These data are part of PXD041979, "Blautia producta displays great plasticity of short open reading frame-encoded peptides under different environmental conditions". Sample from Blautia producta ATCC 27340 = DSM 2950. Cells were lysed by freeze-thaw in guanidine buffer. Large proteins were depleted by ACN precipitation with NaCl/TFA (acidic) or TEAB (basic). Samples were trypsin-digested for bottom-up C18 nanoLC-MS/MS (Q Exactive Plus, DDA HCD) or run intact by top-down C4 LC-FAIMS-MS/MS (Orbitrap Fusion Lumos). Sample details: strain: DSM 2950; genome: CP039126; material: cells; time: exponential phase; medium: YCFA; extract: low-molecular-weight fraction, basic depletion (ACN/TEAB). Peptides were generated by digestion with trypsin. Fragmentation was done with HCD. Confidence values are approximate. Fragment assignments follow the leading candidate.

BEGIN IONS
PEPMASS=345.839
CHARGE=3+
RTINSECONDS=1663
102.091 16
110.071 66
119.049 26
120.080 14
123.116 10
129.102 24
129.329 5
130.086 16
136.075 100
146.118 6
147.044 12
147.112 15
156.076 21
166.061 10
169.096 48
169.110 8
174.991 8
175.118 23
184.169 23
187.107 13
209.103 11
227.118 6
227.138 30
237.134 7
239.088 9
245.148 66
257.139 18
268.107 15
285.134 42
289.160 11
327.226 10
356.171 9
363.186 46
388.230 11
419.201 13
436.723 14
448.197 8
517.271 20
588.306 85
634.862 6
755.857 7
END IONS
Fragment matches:
immonium H: 110.07
immonium F: 120.08
immonium Y: 136.08
y1: 175.12
HA internal: 209.10
FH-CO internal: 257.14
FH internal: 285.13
y2: 289.16
FHA internal: 356.17
y6(2+): 363.19
y3: 388.23
y7(2+): 436.72
b3: 448.20
y4: 517.27
y5: 588.31
Best hit: YFHAEVNR - very strong
Molecular formula: C47H66N14O13; Calculated mass: 1034.4934 Da; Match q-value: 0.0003; Source protein: Valine--tRNA ligase (valS, A0ABX6JFS1); Position in protein: 27-34; Order not fixed by the main ion series: none